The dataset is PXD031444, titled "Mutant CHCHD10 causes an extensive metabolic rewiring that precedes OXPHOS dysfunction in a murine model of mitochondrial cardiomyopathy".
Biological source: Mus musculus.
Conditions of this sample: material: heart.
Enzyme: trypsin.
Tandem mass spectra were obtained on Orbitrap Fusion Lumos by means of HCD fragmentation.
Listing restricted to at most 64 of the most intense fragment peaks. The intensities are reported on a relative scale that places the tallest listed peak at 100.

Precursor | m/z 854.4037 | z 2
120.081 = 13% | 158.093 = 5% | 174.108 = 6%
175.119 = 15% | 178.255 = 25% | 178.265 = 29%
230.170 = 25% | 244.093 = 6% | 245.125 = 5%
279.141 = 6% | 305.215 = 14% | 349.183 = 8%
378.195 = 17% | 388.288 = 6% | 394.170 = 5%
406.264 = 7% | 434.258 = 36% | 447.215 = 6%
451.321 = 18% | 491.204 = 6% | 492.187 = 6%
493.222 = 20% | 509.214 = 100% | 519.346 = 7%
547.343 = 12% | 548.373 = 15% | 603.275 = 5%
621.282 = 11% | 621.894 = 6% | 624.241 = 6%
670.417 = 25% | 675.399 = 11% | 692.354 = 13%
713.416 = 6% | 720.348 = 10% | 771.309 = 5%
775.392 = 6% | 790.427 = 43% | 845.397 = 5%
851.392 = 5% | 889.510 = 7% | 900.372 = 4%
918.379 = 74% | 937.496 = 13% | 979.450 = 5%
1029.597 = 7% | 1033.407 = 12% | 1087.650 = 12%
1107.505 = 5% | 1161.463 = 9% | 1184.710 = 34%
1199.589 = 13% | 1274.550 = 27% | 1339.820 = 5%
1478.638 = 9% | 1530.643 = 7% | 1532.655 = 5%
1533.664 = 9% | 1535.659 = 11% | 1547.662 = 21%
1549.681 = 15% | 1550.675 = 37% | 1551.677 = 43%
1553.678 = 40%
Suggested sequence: (tmtpro)-EIQDFFDC(cam)SSR
Probability correct: 99%
Molecular formula: C67[13C]7H111N17[15N]2O25S | Precursor error: +2.0 ppm | Neutral mass: 1706.793 Da | Order not shown by the fragments: none
Fragment assignments: 509.214 y4, 918.379 y7, 790.427 b4, 434.258 b1, 1274.550 y10, 175.119 y1, 305.215 intact tag, 120.081 F immonium, 937.496 b5, 1199.589 b7, 547.343 b2, 1033.407 y8, 675.399 b3, 1161.463 y9, 349.183 y3, 519.346 a2, 406.264 a1, 624.241 y5, 491.204 y4-H2O, 244.093 internal QD, 492.187 y4-NH3, 158.093 y1-NH3, 845.397 p-H2O++, 771.309 y6, 245.125 y2-NH3, 900.372 y7-H2O